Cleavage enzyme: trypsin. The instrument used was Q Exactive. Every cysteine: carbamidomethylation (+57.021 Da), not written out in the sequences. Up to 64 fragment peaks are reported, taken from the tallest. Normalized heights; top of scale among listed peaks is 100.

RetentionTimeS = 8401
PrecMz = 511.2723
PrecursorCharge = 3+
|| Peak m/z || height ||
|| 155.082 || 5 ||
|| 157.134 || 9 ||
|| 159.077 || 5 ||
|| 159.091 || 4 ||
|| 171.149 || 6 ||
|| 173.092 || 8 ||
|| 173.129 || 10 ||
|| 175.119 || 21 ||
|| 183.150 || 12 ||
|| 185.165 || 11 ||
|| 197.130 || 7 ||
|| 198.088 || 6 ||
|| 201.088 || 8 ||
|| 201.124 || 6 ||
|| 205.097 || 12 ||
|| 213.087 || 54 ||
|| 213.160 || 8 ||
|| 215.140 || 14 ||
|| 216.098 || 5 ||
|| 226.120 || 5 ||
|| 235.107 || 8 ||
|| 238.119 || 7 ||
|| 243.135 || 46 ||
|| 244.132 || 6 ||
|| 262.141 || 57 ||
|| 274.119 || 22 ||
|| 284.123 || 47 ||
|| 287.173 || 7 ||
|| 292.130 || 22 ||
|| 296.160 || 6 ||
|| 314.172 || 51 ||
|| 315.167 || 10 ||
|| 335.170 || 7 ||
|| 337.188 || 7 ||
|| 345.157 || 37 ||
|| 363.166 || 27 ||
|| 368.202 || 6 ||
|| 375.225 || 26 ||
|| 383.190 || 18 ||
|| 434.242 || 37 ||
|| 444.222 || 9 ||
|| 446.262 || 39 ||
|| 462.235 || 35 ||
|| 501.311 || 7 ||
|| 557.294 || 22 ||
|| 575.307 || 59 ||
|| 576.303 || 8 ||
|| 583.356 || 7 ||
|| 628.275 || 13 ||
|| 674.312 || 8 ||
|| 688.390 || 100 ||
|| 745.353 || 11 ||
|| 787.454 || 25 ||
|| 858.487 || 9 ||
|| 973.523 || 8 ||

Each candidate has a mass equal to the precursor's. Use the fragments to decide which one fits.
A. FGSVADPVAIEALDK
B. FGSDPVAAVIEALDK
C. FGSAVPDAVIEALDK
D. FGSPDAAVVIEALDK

Answer C: FGSAVPDAVIEALDK.

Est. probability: 0.99
Assignments:
y2	262.141
y3	375.225
y4	446.262
y5	575.307
y6	688.390
y7	787.454
y8	858.487
y9	973.523
b2	205.097
b3	292.130
b4	363.166
b5	462.235
b7	674.312
b8	745.353
y2-H2O	244.132
y5-H2O	557.294
b3-H2O	274.119
b4-H2O	345.157
b5-H2O	444.222
a4	335.170
a5	434.242
internal-SA	159.077
internal-EA-CO	173.092
internal-VI-CO	185.165
internal-VP	197.130
internal-GSA-H2O	198.088
internal-EA	201.088
internal-PD	213.087
internal-VI	213.160
internal-IE-CO	215.140
internal-GSA	216.098
internal-IE	243.135
internal-PDA	284.123
internal-IEA-H2O	296.160
internal-IEA	314.172
internal-GSAV	315.167